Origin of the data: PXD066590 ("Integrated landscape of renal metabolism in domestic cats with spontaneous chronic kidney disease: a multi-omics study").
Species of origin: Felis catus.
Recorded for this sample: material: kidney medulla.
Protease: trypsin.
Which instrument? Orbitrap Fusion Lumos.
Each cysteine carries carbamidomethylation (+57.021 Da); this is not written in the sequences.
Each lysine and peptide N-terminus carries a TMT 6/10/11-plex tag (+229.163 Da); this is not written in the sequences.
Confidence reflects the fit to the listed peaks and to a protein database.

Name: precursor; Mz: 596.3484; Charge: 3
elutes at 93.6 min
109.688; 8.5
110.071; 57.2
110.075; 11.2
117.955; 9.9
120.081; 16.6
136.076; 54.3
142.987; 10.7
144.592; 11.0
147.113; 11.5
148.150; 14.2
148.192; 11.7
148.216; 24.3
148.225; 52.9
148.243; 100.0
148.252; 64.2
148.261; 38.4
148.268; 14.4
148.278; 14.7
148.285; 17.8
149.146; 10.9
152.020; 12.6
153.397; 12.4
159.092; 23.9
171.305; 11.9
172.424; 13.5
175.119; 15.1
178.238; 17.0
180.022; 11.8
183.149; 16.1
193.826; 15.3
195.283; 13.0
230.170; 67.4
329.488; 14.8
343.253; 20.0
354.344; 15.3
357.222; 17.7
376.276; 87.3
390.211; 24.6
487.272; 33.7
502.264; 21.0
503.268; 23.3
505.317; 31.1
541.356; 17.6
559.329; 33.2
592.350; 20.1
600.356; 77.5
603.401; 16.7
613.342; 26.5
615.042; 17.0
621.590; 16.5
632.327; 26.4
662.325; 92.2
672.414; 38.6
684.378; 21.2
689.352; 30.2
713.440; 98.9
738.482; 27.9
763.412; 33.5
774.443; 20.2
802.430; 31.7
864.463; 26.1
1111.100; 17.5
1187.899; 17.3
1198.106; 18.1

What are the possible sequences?
EQLLPITGNSEK
ID confidence: firm

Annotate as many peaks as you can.
376.276 -> y1, 505.317 -> y2, 592.350 -> y3, 763.412 -> y5, 864.463 -> y6, 487.272 -> b2, 600.356 -> b3, 713.440 -> b4, 230.170 -> tag ion

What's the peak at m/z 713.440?
m/z 713.440 is b4: the first 4 residues (EQLL), charge 1+.

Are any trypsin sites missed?
None present.

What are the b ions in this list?
b2, b3 and b4.

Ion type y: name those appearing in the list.
y1, y2, y3, y5 and y6.